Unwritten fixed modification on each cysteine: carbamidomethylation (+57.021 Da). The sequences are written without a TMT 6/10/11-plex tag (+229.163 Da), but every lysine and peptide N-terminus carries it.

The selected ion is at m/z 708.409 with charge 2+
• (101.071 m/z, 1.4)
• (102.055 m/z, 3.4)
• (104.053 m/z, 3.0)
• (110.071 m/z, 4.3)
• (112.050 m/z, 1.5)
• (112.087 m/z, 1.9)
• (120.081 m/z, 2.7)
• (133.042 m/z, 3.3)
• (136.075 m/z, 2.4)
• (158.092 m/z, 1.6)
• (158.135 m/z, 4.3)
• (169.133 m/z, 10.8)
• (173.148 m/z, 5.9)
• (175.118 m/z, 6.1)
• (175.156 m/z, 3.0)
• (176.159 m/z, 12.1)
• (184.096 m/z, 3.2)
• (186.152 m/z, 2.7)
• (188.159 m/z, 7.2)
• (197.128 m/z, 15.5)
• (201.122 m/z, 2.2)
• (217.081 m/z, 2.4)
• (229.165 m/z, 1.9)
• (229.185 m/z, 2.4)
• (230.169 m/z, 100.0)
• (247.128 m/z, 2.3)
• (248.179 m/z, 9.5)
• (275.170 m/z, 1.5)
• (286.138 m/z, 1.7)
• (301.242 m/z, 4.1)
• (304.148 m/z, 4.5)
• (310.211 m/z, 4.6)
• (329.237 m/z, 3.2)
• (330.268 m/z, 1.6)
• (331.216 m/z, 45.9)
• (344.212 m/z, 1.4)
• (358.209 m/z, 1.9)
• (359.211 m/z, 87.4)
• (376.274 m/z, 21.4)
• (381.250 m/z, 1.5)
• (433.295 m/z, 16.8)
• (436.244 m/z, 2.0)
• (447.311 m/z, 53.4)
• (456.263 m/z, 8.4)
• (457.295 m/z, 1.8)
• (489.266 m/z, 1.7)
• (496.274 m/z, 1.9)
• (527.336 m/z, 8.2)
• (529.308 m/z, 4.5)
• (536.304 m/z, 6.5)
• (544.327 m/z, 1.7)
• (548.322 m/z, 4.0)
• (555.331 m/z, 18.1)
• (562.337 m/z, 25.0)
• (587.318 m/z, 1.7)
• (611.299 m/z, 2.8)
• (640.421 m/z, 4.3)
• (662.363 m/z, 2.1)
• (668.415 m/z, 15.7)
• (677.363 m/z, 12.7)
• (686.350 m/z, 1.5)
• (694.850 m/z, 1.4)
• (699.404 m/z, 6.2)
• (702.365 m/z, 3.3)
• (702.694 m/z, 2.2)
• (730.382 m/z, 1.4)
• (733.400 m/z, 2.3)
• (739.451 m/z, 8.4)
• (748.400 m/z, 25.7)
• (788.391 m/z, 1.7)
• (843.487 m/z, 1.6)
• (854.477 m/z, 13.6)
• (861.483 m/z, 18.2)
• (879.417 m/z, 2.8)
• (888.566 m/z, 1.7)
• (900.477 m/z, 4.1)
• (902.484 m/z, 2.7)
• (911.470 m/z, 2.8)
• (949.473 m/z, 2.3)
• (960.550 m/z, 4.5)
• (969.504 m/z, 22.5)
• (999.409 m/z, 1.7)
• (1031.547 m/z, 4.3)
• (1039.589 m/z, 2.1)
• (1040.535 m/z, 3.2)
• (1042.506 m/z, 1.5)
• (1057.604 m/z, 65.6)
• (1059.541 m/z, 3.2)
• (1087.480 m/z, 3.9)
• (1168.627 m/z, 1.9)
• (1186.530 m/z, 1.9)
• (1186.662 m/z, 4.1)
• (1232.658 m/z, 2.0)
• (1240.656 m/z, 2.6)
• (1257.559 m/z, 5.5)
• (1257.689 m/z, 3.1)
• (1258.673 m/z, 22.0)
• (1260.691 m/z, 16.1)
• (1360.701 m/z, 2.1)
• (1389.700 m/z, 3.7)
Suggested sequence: EPVIADDAK, probability 99%
Modifications: only the fixed ones
Cleavages seen: 8 of 8
Neutral mass: 1414.803 Da
Annotation: 376.274 = y1, 447.311 = y2, 562.337 = y3, 677.363 = y4, 748.400 = y5, 861.483 = y6, 960.550 = y7, 1057.604 = y8, 529.308 = y8++, 359.211 = b1, 456.263 = b2, 555.331 = b3, 668.415 = b4, 739.451 = b5, 854.477 = b6, 969.504 = b7, 1040.535 = b8, 544.327 = y3-H2O, 1039.589 = y8-H2O, 331.216 = a1, 527.336 = a3, 640.421 = a4, 699.404 = parent-H2O++, 169.133 = internal-PV-CO, 197.128 = internal-PV, 310.211 = internal-PVI, 381.250 = internal-PVIA, 496.274 = internal-PVIAD, 611.299 = internal-PVIADD, 102.055 = imm(E), 230.169 = intact tag

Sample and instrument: The sample derives from Nematostella vectensis. Digestion enzyme: trypsin. The spectra were recorded on Q Exactive.